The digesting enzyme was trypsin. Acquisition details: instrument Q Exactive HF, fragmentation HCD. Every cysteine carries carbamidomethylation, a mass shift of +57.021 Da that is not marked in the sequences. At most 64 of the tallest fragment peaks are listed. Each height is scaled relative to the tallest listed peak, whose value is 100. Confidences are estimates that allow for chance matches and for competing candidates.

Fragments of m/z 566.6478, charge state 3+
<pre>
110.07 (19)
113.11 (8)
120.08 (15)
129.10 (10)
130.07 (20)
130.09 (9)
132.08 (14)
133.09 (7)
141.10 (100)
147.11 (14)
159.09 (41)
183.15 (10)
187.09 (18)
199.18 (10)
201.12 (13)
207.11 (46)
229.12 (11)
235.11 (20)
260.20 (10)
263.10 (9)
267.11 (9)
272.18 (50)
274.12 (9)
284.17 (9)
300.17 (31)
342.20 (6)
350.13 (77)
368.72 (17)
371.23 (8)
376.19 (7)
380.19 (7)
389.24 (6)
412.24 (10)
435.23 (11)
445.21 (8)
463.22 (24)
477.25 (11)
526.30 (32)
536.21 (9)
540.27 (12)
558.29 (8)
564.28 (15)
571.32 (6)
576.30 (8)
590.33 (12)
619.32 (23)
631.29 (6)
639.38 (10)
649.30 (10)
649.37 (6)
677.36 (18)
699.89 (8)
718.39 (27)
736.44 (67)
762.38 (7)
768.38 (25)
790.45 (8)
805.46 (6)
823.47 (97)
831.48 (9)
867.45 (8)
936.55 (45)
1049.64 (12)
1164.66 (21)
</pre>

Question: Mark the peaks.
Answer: 147.11 is y1 | 260.20 is y2 | 389.24 is y3 | 526.30 is y4 | 639.38 is y5 | 736.44 is y6 | 368.72 is y6++ | 823.47 is y7 | 412.24 is y7++ | 936.55 is y8 | 1049.64 is y9 | 1164.66 is y10 | 699.89 is y12++ | 300.17 is b2 | 649.30 is b5 | 762.38 is b6 | 129.10 is y1-H2O | 130.09 is y1-NH3 | 371.23 is y3-H2O | 805.46 is y7-H2O | 631.29 is b5-H2O | 272.18 is a2 | 201.12 is LS internal | 207.11 is SF-CO internal | 229.12 is DL internal | 235.11 is SF internal | 263.10 is FD internal | 267.11 is HE internal | 274.12 is WS internal | 342.20 is DLL internal | 350.13 is SFD internal | 376.19 is FDL internal | 380.19 is LHE internal | 463.22 is SFDL internal | 477.25 is PLHE internal | 536.21 is WSFD internal | 590.33 is PLHEL internal | 110.07 is imm H | 120.08 is imm F | 159.09 is imm W

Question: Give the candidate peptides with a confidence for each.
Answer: IWSFDLLSPLHELK
Probability: 99%
Runners-up: none

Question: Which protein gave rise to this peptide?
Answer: Apoptotic protease-activating factor 1 (Apaf1, O88879), residues 1111 to 1124.

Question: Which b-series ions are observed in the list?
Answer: b2, b5 and b6.

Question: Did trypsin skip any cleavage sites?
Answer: No.